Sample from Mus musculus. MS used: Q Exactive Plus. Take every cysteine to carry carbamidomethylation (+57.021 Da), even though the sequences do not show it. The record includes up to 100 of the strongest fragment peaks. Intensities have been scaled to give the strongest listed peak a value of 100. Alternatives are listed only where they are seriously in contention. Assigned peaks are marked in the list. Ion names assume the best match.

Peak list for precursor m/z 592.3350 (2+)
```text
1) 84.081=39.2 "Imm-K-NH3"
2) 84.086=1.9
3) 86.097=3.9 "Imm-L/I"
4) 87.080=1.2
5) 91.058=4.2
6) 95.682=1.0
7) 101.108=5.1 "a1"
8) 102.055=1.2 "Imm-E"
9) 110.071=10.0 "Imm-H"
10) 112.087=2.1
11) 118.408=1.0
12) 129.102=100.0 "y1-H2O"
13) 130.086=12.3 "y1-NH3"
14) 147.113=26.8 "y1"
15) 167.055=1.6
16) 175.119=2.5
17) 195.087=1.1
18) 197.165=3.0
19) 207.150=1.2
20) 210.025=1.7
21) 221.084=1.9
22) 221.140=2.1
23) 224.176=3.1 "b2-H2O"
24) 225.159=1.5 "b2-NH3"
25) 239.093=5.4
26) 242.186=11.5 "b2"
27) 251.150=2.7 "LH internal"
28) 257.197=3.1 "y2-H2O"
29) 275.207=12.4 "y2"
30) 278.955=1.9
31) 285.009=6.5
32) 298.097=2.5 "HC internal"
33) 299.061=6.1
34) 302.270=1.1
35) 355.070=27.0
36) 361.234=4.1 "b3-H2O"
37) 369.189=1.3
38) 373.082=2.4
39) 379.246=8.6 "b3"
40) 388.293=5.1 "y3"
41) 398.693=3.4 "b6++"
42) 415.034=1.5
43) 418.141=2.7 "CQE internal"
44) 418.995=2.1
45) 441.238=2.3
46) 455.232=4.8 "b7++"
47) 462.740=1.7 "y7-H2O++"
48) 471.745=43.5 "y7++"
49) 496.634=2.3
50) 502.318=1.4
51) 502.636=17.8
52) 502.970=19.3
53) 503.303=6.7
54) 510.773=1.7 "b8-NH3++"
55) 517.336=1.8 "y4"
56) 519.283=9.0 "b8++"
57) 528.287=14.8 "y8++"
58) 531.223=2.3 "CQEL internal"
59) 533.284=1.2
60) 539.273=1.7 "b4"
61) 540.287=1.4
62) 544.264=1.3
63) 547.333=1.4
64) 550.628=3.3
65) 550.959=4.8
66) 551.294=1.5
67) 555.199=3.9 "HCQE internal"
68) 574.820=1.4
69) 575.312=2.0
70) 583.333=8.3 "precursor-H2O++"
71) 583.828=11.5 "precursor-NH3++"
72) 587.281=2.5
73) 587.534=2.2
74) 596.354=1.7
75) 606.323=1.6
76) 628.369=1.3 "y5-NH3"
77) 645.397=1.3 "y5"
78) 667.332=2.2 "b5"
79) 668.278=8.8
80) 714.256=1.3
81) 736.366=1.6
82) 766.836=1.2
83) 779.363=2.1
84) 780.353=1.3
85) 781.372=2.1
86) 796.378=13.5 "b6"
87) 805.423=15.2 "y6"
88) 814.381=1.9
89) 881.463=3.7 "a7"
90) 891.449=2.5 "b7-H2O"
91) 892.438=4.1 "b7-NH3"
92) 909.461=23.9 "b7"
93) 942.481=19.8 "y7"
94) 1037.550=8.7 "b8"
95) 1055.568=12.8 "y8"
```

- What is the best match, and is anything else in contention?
  * KLHCQELKK, 99%

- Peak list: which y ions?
  y1, y2, y3, y4, y5, y6, y7 and y8.

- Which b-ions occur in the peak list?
  b2, b3, b4, b5, b6, b7 and b8.

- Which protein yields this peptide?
  Guanine nucleotide-binding protein-like 3 (Gnl3, Q8CI11), residues 126 to 134.

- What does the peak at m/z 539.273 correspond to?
  m/z: 539.273 | Ion: b4 | Description: the first 4 residues (KLHC), charge 1+